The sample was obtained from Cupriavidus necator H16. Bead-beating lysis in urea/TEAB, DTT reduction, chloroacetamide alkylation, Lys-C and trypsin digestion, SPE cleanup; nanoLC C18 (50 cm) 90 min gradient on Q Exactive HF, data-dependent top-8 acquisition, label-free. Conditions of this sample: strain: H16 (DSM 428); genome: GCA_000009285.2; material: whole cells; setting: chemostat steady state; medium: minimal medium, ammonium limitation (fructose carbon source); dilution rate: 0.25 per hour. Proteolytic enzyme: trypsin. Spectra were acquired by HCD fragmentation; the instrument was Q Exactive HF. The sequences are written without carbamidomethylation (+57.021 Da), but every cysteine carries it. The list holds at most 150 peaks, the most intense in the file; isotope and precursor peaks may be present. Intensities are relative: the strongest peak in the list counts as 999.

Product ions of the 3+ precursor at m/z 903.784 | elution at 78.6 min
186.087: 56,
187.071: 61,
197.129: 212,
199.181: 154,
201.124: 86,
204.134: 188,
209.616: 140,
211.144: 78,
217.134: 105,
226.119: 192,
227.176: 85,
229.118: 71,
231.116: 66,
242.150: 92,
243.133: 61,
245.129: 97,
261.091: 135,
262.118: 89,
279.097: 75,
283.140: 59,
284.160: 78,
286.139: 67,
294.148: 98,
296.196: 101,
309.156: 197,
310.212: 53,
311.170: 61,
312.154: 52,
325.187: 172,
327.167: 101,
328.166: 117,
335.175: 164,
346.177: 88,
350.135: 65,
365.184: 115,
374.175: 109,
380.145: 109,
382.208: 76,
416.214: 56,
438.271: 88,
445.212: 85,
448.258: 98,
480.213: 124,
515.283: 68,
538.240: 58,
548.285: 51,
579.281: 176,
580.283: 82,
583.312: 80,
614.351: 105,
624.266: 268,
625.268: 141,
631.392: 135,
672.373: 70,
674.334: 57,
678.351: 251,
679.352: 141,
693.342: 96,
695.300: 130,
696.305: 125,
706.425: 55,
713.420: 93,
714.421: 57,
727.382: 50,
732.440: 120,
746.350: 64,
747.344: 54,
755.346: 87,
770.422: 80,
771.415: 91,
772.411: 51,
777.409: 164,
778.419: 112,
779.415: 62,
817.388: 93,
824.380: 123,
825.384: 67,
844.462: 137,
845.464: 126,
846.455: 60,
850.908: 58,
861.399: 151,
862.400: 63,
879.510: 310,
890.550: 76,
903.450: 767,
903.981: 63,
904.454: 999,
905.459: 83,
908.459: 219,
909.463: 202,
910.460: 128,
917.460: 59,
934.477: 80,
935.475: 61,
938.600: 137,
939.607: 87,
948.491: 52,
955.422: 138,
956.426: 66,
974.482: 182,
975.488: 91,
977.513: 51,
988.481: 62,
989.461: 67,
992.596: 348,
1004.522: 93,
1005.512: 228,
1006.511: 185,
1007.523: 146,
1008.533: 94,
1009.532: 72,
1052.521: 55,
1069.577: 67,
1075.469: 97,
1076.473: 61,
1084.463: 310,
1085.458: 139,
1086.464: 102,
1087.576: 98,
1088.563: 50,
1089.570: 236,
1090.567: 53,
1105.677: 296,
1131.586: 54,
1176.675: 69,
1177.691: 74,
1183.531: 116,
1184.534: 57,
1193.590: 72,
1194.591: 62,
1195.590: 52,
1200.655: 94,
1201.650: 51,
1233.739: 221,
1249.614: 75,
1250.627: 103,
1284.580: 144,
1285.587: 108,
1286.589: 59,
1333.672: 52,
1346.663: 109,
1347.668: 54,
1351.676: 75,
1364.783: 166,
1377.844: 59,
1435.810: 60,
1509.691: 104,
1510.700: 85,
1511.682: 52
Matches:
1) LLPVSLGEYDLPQTVEMMNMLMGK | 99%
Molecular formula: C119H197N27O36S4
Intensity explained: 16%
Cleavages seen: 12 of 23
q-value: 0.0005
Annotation: 204.134 y2 +GK, 335.175 y3 +M, 448.258 y4 +L, 693.342 y6 +NM, 824.380 y7 +M, 955.422 y8 +M, 1084.463 y9 +E, 1183.531 y10 +V, 1284.580 y11 +T, 1509.691 y13 +PQ, 755.346 y13 2+, 227.176 b2 +LL, 1087.576 b10, 1200.655 b11 +L, 746.350 y13-H2O 2+, 199.181 a2, 825.384 y7 iso1, 956.426 y8 iso1, 1085.458 y9 iso1, 1086.464 y9 iso2, 1184.534 y10 iso1, 1201.650 b11 iso1, 1285.587 y11 iso1, 1286.589 y11 iso2, 1510.700 y13 iso1